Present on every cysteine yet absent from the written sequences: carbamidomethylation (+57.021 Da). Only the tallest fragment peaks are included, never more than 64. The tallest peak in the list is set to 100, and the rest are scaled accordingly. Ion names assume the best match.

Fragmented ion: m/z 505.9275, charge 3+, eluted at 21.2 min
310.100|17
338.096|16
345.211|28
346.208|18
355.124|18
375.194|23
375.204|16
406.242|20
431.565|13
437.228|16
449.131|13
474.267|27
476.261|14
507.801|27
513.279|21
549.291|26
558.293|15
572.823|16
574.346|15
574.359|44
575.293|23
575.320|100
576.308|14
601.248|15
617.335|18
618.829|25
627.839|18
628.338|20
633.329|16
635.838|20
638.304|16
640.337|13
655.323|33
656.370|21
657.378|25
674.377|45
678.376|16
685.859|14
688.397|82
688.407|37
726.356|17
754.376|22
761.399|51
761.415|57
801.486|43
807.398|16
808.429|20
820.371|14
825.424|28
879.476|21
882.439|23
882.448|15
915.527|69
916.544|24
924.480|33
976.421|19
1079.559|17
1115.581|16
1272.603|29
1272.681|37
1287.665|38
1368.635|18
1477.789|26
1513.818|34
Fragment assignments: 688.397 y6+, 915.527 y8+, 574.359 y5+, 801.486 y7+, 1272.681 y11+, 345.211 y3+, 507.801 y9++, 628.338 y11-NH3++, 355.124 b3-H2O+, 627.839 y11-H2O++, 601.248 b5+
Interpretation: ENEEVNINTKPTK (high)
Modifications: none
Molecular formula: C63H106N18O25
Monoisotopic mass: 1514.7577 Da
Explained intensity: 24%
Cleavages seen: 7 of 12
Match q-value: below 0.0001
From protein: SPOR domain-containing protein (D1632_02780, A0A3M7LFN8)
Position in protein: 64-76
Neutral mass: 1514.761 Da
Order taken from the database: E1-N2, T9-K10, P11-K13

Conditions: This sample is of Chryseobacterium nematophagum origin. The peptides result from digestion with trypsin. Acquisition was done on timsTOF HT.